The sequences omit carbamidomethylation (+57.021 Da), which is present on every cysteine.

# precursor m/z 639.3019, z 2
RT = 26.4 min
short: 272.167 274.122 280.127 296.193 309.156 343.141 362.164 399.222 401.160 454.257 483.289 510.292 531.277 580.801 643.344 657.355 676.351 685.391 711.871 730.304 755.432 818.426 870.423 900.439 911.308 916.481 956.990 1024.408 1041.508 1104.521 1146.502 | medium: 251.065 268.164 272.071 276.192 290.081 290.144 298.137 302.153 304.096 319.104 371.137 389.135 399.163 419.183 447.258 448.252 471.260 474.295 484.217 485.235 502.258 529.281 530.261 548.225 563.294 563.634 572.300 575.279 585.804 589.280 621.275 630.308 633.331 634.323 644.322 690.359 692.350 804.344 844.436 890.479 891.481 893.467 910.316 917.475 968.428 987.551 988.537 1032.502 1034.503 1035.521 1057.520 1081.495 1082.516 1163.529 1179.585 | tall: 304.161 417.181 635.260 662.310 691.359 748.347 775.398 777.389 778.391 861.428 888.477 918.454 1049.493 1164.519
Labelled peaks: 304.161 y2; 419.183 y3; 548.225 y4; 635.260 y5; 748.347 y6; 861.428 y7; 918.454 y8; 1049.493 y9; 1164.519 y10; 417.181 b4; 530.261 b5; 643.344 b6; 900.439 y8-H2O; 1146.502 y10-H2O; 399.163 b4-H2O; 630.308 precursor-H2O^2+; 302.153 MGL internal; 304.096 DMG internal
Putative peptide: LDMGLLSEDER
Conf.: very likely, 90%
Modifications: none; Formula: C52H88N14O21S; Calculated mass: 1276.5969 Da; Error: -6.0 ppm; Explained intensity: 41%; Backbone bonds with an ion: 9 of 10; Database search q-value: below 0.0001; Protein match: Zinc-finger domain-containing protein (MXAN_1511, Q1DC60); Protein's organism: Myxococcus xanthus

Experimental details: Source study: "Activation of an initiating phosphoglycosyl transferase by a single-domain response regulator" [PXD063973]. Derived from Myxococcus xanthus DK 1622. Recorded for this sample: strain: DK1622 background; material: cells. Digest: trypsin. MS instrument: Orbitrap Exploris 480 | fragmentation: HCD.